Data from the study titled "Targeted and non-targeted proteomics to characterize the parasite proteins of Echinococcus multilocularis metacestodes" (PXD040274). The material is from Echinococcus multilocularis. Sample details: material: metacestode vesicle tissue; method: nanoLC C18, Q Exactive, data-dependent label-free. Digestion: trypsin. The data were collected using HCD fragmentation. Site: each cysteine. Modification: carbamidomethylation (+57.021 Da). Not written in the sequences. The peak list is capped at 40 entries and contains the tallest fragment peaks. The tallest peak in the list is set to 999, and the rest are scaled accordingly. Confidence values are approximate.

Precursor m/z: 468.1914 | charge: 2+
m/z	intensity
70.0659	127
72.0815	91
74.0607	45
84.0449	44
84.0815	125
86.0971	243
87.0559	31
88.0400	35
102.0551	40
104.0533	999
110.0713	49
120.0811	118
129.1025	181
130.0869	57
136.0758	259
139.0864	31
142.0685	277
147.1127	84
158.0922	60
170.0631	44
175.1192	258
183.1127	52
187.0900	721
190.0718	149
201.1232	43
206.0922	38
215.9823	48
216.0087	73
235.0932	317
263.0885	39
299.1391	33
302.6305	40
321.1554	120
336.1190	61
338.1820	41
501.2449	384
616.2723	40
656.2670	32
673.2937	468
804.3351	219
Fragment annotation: 88.0400 is immonium D, 104.0533 is immonium M, 136.0758 is immonium Y, 158.0922 is y1-NH3, 175.1192 is y1, 235.0932 is a2, 263.0885 is b2, 321.1554 is y2-NH3, 336.1190 is internal GDY, 338.1820 is y2, 501.2449 is y3, 616.2723 is y4, 656.2670 is y5-NH3, 673.2937 is y5, 804.3351 is y6
Shortlist:
1. MMGDYYR 99%
PTMs: none; Calculated monoisotopic mass: 934.3677 Da; Precursor mass error: +0.6 ppm; Share of listed intensity explained: 54%; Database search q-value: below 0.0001; Precursor neutral mass: 934.368 Da; Order not shown by the fragments: none